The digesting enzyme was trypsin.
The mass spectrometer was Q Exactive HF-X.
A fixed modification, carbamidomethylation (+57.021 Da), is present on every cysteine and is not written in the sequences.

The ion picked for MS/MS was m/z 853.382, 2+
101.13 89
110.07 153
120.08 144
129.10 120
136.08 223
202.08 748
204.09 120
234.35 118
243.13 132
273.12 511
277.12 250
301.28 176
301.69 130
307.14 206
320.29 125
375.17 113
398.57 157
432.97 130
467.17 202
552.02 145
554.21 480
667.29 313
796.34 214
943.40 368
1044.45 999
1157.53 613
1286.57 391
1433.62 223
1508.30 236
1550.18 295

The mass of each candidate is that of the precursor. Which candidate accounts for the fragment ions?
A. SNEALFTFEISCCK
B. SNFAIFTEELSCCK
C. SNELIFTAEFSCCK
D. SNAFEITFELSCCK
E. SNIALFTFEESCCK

Option D: SNAFEITFELSCCK. Matched fragment ions of the b and y series: 8 for A, 7 for B, 4 for C, 11 for D and 4 for E.

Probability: 99%
Explained peaks: 120.08 = immonium F, 129.10 = y1-H2O, 202.08 = b2, 243.13 = int EI, 273.12 = b3, 277.12 = int FE, 307.14 = y2, 467.17 = y3, 554.21 = y4, 667.29 = y5, 796.34 = y6, 943.40 = y7, 1044.45 = y8, 1157.53 = y9, 1286.57 = y10